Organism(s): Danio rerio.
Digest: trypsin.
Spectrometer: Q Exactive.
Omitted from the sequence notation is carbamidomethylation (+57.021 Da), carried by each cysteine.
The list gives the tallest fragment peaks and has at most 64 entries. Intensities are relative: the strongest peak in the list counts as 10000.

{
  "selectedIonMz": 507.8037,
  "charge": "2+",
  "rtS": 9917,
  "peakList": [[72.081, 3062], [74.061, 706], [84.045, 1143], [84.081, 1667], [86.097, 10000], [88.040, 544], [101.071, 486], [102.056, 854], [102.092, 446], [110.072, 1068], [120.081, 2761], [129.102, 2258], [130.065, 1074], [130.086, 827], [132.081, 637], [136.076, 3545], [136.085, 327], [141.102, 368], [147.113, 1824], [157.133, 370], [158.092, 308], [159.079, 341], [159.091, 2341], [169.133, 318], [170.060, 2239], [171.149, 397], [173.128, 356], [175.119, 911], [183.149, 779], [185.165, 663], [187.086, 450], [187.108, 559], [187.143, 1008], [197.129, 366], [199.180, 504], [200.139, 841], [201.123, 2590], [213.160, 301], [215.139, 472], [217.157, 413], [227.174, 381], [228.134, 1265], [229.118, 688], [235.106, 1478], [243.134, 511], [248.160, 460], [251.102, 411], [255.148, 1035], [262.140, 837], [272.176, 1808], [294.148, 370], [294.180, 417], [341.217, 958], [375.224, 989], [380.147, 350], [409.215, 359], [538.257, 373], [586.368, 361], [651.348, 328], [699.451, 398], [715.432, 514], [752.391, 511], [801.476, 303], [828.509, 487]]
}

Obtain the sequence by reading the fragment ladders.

The precursor has m/z 507.8037 and charge 2+, which gives a neutral mass of 1013.593 Da.

y series, C-terminal residue first, counted from water plus a proton (19.018):
y1 147.113: +128.095 = K
y2 262.140: +115.027 = D
y3 375.224: +113.084 = L/I
y ion 715.432: +340.208 = a gap, not read here
y ion 828.509: +113.077 = L/I
End of the y ladder to MH+: 186.09 = W

Combined: WL{340.208}LDK. These steps give only the mass of each gap. L stands for leucine or isoleucine, which have the same mass.

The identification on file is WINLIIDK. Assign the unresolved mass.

340.208: NLI, 340.211 by calculation
Whole peptide: calculated 1013.591 Da, measured 1013.593.

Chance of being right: 99%
Fragment matches: 147.113 y1 +K, 262.140 y2 +D, 375.224 y3 +I, 715.432 y6 +NLI, 828.509 y7 +I, 129.102 y1-H2O, 130.086 y1-NH3, 272.176 a2, 341.217 internal-INL, 84.081 imm(K-NH3), 86.097 imm(L/I), 88.040 imm(D), 159.091 imm(W)